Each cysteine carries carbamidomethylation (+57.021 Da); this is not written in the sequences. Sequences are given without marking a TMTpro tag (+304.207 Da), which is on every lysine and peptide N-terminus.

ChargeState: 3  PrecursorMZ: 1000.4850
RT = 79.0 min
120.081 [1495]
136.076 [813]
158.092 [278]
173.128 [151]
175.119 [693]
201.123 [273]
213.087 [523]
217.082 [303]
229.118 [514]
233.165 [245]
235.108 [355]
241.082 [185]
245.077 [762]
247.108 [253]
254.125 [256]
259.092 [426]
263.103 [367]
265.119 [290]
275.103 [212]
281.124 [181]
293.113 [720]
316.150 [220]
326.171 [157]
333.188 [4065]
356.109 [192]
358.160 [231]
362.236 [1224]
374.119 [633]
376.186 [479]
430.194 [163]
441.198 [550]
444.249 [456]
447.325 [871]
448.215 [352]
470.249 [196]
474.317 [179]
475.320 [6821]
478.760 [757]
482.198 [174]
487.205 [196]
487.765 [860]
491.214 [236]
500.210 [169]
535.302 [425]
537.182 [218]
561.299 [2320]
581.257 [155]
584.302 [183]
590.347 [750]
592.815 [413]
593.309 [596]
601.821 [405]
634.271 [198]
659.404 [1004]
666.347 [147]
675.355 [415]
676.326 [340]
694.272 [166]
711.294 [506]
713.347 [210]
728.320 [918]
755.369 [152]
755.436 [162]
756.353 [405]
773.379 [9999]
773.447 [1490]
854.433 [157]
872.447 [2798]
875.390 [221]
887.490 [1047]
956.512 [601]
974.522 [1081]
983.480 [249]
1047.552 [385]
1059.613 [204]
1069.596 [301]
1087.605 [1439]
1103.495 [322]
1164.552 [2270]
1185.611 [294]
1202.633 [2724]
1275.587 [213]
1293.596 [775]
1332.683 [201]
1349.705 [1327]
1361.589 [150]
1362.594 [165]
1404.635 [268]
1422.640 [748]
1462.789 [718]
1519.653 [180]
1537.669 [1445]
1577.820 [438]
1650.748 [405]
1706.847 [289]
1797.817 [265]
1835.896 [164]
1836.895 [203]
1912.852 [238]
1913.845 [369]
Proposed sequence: GLPSNNSLDFLDEEYEVPDLDGTR (prob. 99%)
PTMs: only the fixed ones
Molecular formula: C124[13C]7H200N30[15N]2O48
Monoisotopic mass: 2998.4368 Da
Precursor mass error: -1.2 ppm
Bond coverage: 20 of 23
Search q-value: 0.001
Observed mass: 2998.433 Da
Residues whose order the peaks leave open: P3-S4, Y15-E16, G22-T23
Fragment matches: immonium F = 120.081, immonium Y = 136.076, y1-NH3 = 158.092, internal-SL-CO = 173.128, y1 = 175.119, internal-SL = 201.123, internal-PD = 213.087, internal-DE-CO = 217.082, internal-LD = 229.118, internal-DF-CO = 235.108, internal-EE-H2O = 241.082, internal-DE = 245.077, internal-EE = 259.092, internal-DF = 263.103, internal-EY-CO = 265.119, internal-EY-H2O = 275.103, internal-EY = 293.113, internal-SLD = 316.150, internal-EVP = 326.171, y3 = 333.188, internal-DEE-H2O = 356.109, internal-LDE = 358.160, b1 = 362.236, internal-DEE = 374.119, internal-LDF = 376.186, internal-NSLD = 430.194, internal-EVPD = 441.198, a2 = 447.325, y4 = 448.215, b2 = 475.320, internal-LDEE = 487.205, internal-DFLD = 491.214, internal-PSNNS = 500.210, internal-DEEY = 537.182, y5 = 561.299, b4 = 659.404, y6 = 676.326, y7-H2O = 755.369, b5-H2O = 755.436, y7-NH3 = 756.353, y7 = 773.379, b5 = 773.447, y8-H2O = 854.433, y8 = 872.447, b6 = 887.490, b7-H2O = 956.512, b7 = 974.522, y9-H2O = 983.480, a8 = 1059.613, b8-H2O = 1069.596, b8 = 1087.605, y10 = 1164.552, b9-NH3 = 1185.611, b9 = 1202.633, y11-H2O = 1275.587, y11 = 1293.596, b10-NH3 = 1332.683, b10 = 1349.705, y12-H2O = 1404.635, y12 = 1422.640, b11 = 1462.789, y13-H2O = 1519.653, y13 = 1537.669, b12 = 1577.820, y14 = 1650.748, b13 = 1706.847, y15 = 1797.817, b14 = 1835.896, b14 iso1 = 1836.895, y16 = 1912.852, y16 iso1 = 1913.845

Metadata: Material from Mus musculus was analysed. The sample: extract: streptavidin-enriched biotinylated proteins; fraction: fraction 4. enzyme=trypsin. Fragmentation by HCD.